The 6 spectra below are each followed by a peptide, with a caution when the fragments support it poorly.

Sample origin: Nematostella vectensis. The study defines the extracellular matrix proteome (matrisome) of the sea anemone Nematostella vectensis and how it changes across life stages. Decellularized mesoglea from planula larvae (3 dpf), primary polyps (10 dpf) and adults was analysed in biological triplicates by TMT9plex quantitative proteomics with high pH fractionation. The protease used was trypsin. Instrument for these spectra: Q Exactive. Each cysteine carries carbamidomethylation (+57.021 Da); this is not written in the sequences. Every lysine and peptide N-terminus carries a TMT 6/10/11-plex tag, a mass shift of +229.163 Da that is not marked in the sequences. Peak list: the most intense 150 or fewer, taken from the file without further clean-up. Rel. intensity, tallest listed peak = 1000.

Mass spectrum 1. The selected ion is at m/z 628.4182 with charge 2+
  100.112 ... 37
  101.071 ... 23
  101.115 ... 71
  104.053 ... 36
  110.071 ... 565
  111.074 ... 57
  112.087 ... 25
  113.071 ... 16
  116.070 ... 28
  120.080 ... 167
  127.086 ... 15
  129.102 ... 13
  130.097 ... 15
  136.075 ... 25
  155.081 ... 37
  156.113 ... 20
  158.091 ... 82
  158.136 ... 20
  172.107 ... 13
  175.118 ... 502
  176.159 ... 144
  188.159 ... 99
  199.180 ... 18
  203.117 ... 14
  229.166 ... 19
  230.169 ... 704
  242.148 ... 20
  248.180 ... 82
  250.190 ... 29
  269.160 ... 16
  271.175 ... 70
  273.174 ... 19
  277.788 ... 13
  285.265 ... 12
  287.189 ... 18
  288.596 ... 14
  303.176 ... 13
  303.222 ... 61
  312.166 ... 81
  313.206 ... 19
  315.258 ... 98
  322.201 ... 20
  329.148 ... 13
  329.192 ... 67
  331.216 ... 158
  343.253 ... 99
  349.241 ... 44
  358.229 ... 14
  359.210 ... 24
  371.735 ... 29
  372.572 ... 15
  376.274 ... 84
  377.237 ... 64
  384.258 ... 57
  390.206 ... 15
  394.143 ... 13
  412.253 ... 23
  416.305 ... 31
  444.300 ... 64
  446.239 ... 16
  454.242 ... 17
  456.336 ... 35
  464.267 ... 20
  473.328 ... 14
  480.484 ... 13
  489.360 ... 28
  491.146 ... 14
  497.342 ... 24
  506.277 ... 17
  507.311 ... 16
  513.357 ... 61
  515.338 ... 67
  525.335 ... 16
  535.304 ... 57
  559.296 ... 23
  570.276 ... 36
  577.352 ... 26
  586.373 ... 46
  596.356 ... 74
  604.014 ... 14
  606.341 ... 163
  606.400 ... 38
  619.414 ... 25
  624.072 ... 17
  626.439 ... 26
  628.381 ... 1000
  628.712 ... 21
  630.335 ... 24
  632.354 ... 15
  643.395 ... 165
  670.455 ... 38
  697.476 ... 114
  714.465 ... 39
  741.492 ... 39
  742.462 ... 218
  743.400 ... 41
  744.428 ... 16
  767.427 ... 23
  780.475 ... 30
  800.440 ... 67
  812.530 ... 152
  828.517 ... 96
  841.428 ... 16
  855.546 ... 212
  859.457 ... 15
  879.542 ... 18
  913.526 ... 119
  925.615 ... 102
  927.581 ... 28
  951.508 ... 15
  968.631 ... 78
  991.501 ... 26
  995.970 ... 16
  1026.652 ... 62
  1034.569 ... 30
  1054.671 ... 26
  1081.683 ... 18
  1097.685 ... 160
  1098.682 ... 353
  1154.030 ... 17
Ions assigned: 175.118 is y1 +R; 670.455 is y6; 741.492 is y7 +A; 812.530 is y8 +A; 925.615 is y9 +I; 331.216 is b1 +T; 444.300 is b2 +I; 515.338 is b3 +A; 586.373 is b4 +A; 643.395 is b5 +G; 742.462 is b6 +V; 855.546 is b7 +L; 968.631 is b8 +L; 158.091 is y1-NH3; 271.175 is y2-NH3; 384.258 is y3-NH3; 497.342 is y4-NH3; 303.222 is a1; 416.305 is a2; 714.465 is a6; 619.414 is p-H2O++; 112.087 is Imm-R-NH3; 230.169 is intact tag
Best match: TIAAGVLLLR
Probability: 0.99
Alternatives: none

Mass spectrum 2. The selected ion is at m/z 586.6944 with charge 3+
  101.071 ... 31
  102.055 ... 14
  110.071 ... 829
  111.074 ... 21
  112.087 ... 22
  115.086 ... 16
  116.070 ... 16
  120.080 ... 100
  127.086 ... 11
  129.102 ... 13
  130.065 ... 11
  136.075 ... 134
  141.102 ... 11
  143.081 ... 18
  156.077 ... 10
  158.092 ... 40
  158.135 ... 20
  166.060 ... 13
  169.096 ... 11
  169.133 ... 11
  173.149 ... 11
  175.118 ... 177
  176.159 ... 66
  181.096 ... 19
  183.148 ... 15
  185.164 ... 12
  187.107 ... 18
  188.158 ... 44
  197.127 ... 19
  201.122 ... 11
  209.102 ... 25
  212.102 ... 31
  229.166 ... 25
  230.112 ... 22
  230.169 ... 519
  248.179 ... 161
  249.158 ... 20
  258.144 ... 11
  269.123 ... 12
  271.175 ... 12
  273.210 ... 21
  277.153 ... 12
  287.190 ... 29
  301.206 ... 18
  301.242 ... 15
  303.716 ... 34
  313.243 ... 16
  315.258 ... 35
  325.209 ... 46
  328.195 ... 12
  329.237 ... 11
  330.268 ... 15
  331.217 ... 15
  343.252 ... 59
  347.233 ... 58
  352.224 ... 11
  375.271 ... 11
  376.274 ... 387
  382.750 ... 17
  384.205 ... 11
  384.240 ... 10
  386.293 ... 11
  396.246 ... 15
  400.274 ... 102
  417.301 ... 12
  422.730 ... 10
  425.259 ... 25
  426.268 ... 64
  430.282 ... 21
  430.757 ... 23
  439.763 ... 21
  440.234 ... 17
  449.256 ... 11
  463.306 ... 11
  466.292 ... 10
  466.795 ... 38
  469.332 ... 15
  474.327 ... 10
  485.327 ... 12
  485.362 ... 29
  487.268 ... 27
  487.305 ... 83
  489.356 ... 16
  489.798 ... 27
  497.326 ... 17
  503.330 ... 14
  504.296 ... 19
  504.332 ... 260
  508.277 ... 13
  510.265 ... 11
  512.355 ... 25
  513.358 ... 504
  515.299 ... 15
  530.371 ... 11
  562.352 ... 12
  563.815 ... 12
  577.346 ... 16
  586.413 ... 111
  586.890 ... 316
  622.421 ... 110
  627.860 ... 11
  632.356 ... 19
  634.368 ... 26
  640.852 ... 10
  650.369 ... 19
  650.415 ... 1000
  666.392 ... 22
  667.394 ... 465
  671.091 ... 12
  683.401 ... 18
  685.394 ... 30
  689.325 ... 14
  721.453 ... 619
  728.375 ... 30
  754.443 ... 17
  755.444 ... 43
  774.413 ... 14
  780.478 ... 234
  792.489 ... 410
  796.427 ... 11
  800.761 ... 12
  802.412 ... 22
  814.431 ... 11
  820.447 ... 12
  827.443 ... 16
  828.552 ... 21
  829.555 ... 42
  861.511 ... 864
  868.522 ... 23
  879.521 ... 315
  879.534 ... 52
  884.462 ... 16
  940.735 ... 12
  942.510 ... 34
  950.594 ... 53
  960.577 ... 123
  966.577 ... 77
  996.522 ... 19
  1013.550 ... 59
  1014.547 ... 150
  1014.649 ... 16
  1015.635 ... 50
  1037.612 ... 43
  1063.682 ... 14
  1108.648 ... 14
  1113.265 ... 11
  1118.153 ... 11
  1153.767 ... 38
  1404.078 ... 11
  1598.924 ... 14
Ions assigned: 376.274 is y1 +K; 504.332 is y2 +Q; 667.394 is y3 +Y; 780.478 is y4 +I; 966.577 is y6 +SV; 1037.612 is y7 +A; 1108.648 is y8 +A; 287.190 is b1 +G; 400.274 is b2 +L; 513.358 is b3 +L; 650.415 is b4 +H; 721.453 is b5 +A; 792.489 is b6 +A; 879.521 is b7 +S; 489.798 is b8++ +V; 487.305 is y2-NH3; 650.369 is y3-NH3; 352.224 is b5-H2O++; 861.511 is b7-H2O; 960.577 is b8-H2O; 485.362 is a3; 622.421 is a4; 879.534 is p++; 115.086 is int. AA-CO; 143.081 is int. AA; 169.096 is int. SV-H2O; 187.107 is int. SV; 209.102 is int. HA; 212.102 is int. AAS-H2O; 230.112 is int. AAS; 249.158 is int. IY-CO; 258.144 is int. ASV; 277.153 is int. IY; 101.071 is Imm-Q; 110.071 is Imm-H; 136.075 is Imm-Y; 230.169 is intact tag; 111.074 is Imm-H isotope
Best match: GLLHAASVIYQK
Probability: 0.99
Alternatives: none

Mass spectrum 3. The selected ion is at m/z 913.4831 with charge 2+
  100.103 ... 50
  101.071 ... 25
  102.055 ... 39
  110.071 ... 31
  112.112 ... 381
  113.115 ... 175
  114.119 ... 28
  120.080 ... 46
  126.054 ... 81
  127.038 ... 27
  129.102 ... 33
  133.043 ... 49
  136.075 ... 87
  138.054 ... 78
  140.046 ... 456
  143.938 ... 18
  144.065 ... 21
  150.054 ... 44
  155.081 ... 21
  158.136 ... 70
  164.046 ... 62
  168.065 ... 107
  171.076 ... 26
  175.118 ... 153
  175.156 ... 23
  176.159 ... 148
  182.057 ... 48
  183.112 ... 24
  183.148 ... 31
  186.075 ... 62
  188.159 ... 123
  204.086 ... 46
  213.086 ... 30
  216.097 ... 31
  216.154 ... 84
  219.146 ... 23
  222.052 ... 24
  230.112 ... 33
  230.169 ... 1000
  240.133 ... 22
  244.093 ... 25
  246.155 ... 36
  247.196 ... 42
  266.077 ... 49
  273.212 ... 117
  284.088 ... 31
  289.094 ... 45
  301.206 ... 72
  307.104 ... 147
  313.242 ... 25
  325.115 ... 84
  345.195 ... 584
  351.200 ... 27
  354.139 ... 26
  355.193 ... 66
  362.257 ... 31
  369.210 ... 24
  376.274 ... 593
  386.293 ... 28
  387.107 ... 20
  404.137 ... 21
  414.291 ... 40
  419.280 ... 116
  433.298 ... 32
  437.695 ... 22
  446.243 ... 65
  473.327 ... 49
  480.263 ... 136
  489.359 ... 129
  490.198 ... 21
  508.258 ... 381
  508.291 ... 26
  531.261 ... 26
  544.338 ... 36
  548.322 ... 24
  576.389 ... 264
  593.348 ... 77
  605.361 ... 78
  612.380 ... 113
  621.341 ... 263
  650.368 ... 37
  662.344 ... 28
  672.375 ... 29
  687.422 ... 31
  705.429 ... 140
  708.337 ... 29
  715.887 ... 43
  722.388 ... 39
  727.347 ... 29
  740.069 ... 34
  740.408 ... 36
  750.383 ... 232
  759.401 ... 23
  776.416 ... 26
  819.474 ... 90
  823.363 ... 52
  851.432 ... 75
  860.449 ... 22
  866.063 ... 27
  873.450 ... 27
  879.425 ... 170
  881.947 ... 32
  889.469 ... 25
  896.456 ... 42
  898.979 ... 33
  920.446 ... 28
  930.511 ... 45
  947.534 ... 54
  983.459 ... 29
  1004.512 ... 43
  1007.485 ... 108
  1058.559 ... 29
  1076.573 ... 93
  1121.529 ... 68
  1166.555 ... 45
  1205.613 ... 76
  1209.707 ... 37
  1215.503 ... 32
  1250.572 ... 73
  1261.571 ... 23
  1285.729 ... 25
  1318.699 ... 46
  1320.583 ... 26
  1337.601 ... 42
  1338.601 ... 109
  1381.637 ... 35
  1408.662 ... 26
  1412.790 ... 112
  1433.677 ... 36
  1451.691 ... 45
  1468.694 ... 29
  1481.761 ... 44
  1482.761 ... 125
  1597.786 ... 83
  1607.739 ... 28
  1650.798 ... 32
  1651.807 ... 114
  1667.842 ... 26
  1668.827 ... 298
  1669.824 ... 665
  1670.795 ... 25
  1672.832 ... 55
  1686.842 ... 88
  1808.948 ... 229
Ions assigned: none made
Best match: none found

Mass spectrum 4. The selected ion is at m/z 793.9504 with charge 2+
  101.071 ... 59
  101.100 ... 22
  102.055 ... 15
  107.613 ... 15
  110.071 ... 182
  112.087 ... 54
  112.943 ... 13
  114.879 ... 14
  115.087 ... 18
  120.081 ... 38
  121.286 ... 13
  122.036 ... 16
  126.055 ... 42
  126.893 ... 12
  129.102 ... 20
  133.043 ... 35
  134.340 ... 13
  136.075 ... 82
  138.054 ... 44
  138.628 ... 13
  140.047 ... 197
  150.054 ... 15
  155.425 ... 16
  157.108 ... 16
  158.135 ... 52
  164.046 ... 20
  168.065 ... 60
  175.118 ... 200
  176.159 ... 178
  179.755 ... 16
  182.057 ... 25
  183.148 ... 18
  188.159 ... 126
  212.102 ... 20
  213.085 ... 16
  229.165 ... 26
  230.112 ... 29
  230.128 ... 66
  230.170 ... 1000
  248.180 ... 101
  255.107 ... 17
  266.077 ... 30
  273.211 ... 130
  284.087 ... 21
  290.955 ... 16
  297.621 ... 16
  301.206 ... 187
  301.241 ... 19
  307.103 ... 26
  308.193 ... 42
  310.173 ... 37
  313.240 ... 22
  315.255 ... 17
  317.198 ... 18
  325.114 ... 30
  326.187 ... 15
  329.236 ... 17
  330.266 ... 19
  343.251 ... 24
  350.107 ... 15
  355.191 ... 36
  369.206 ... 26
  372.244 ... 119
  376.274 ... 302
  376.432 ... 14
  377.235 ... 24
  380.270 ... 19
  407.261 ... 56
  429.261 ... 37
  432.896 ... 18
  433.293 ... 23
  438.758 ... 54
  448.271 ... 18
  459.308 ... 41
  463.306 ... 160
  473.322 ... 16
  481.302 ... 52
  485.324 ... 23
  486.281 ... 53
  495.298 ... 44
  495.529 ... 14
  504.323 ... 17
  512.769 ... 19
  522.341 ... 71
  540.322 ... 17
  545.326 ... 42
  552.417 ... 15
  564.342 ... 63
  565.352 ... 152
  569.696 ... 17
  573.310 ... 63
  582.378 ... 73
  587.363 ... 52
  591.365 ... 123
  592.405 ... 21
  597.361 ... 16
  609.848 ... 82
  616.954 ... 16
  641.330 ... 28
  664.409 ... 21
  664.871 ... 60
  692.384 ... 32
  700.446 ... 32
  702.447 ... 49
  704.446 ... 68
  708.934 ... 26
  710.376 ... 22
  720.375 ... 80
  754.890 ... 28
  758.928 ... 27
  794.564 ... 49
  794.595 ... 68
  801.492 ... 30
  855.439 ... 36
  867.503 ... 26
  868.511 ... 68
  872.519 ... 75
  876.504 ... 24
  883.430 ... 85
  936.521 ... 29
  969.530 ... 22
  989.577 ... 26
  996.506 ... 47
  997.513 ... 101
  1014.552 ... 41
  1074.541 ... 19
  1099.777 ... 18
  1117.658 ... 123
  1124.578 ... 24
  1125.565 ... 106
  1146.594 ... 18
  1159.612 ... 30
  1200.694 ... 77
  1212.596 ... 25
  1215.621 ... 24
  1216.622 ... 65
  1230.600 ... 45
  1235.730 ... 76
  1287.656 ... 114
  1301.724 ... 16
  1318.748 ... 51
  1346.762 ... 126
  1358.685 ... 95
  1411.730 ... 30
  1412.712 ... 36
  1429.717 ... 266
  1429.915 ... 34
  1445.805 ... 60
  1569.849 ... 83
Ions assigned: 376.274 is y1 +K; 463.306 is y2 +S; 591.365 is y3 +Q; 704.446 is y4 +L; 867.503 is y5 +Y; 301.206 is b1 +A; 372.244 is b2 +A; 429.261 is b3 +G; 486.281 is b4 +G; 573.310 is b5 +S; 720.375 is b6 +F; 883.430 is b7 +Y; 1124.578 is b9 +LQ; 273.211 is a1; 692.384 is a6; 101.071 is Imm-Q; 120.081 is Imm-F; 136.075 is Imm-Y; 230.170 is intact tag
Best match: AAGGSFYLQSK
Probability: 0.99
Alternatives: none

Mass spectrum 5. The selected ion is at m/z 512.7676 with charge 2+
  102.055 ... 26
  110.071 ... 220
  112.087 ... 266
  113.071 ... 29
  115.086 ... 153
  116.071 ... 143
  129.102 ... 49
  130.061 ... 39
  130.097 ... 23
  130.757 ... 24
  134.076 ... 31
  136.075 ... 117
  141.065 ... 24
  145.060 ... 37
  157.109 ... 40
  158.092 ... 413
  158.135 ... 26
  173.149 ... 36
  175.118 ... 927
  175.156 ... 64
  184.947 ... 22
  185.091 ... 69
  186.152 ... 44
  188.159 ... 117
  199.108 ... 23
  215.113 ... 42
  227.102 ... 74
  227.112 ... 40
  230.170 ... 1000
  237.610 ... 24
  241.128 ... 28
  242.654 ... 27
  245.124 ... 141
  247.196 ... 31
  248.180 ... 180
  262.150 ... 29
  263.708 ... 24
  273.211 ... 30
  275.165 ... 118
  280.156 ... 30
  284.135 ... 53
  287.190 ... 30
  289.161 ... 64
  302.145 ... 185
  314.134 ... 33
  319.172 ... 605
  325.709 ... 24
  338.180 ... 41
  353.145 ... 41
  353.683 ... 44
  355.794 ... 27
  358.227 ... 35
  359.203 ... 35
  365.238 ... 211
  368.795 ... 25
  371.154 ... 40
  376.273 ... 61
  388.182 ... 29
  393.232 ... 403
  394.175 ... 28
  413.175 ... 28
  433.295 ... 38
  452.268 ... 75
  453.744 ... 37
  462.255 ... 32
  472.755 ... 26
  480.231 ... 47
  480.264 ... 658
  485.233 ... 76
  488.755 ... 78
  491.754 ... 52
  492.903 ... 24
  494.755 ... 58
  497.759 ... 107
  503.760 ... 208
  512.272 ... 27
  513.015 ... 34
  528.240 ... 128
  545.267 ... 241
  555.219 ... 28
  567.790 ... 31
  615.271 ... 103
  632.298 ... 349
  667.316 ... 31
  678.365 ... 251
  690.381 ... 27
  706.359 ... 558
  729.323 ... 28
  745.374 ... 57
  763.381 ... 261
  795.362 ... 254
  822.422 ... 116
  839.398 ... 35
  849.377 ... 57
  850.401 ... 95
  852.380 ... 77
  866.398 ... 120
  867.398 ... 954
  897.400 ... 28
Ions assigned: 175.118 is y1 +R; 262.150 is y2 +S; 319.172 is y3 +G; 545.267 is y5 +PE; 632.298 is y6 +S; 393.232 is b1 +Y; 480.264 is b2 +S; 706.359 is b4 +PE; 763.381 is b5 +G; 157.109 is y1-H2O; 158.092 is y1-NH3; 245.124 is y2-NH3; 302.145 is y3-NH3; 528.240 is y5-NH3; 615.271 is y6-NH3; 462.255 is b2-H2O; 745.374 is b5-H2O; 365.238 is a1; 452.268 is a2; 678.365 is a4; 503.760 is p-H2O++; 145.060 is int. GS; 185.091 is int. SP; 199.108 is int. PE-CO; 227.102 is int. PE; 314.134 is int. SPE; 371.154 is int. SPEG; 102.055 is Imm-E; 112.087 is Imm-R-NH3; 136.075 is Imm-Y; 230.170 is intact tag
Best match: YSPEGSR
Probability: 0.60
Alternatives: another sequence or form, 0.40

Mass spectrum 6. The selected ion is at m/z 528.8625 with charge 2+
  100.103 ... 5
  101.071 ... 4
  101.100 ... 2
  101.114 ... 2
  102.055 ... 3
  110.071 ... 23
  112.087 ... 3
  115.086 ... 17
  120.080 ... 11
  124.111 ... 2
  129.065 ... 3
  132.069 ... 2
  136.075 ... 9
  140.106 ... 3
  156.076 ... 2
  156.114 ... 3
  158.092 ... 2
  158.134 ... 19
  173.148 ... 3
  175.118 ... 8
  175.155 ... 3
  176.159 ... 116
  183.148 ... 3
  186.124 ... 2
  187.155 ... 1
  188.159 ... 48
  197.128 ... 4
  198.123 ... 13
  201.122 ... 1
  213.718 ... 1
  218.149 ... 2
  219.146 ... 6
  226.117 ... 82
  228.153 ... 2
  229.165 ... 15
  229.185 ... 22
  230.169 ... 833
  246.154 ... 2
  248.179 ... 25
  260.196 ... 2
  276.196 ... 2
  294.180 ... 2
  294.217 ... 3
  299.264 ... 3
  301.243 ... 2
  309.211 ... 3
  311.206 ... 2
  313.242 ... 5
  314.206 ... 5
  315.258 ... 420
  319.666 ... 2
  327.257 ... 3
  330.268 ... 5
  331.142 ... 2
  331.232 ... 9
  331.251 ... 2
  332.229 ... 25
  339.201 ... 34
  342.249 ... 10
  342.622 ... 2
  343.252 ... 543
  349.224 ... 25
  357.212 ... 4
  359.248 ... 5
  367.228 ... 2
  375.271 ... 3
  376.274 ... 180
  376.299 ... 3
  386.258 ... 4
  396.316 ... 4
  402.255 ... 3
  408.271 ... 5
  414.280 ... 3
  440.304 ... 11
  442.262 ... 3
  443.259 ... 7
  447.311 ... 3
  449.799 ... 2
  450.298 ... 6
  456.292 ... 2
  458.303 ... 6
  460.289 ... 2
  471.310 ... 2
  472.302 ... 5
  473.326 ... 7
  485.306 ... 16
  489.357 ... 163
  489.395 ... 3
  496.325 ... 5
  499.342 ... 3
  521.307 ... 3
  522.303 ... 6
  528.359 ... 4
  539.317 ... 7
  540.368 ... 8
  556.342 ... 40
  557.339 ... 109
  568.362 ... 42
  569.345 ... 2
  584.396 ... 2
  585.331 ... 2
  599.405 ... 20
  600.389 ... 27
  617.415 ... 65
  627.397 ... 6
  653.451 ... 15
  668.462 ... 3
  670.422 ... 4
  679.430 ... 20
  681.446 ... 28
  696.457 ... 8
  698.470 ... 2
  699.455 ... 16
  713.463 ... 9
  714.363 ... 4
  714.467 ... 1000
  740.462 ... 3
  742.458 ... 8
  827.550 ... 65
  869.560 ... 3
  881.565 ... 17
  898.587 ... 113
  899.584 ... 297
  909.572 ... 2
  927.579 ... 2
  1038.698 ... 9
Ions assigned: none made
Best match: not identified